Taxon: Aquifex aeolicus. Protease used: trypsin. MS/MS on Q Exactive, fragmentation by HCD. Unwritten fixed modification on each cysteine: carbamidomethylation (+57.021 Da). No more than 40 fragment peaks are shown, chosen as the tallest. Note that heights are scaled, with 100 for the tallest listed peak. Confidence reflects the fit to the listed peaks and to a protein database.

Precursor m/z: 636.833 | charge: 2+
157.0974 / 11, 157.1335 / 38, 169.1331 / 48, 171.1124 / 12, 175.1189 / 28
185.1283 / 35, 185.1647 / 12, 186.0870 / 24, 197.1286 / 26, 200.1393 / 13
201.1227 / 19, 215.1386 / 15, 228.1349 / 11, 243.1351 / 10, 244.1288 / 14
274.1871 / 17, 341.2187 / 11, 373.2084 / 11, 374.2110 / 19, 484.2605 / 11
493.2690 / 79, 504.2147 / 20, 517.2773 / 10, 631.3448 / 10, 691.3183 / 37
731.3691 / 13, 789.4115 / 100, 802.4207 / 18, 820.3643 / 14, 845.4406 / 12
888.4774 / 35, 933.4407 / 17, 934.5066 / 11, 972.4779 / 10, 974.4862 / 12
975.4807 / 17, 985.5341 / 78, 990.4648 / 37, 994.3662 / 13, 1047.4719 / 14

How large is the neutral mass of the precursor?
1271.651 Da, which is the difference m/z − 1.00728 multiplied by 2.

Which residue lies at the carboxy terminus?
Arginine, i.e. R.

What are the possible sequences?
VGMPVGTEVEVR
Confidence: 99%

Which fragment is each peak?
175.12 y1, 274.19 y2, 631.34 y5, 789.41 y7, 888.48 y8, 985.53 y9, 493.27 y9++, 157.10 b2, 484.26 b5

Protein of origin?
DNA mismatch repair protein MutL (mutL, O67518), residues 136 to 147.